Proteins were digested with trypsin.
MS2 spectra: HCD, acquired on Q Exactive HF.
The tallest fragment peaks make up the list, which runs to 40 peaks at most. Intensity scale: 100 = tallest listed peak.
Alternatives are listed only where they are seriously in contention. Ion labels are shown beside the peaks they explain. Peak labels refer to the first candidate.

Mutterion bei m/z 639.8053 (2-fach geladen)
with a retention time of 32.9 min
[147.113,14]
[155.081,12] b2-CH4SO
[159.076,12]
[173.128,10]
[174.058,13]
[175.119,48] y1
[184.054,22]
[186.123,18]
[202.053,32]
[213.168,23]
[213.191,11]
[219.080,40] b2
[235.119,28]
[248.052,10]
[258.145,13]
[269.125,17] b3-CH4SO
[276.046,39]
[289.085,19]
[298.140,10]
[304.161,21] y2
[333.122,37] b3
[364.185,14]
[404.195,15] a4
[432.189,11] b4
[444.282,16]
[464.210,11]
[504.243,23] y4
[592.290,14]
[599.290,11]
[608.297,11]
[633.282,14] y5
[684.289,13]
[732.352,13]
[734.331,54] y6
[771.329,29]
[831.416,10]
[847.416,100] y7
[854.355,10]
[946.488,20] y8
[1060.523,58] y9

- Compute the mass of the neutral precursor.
  Using (m/z − 1.00728) × 2, the mass is 1277.596 Da.

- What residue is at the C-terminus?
  The residue is arginine (R).

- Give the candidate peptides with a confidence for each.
  AM(ox)NVLTEAEER (confidence 99%)

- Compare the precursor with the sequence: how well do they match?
  The calculated value is m/z 639.8034, and the resulting error is +3.0 ppm.

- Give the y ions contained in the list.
  y1, y2, y4, y5, y6, y7, y8 and y9.

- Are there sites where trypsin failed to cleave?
  Zero.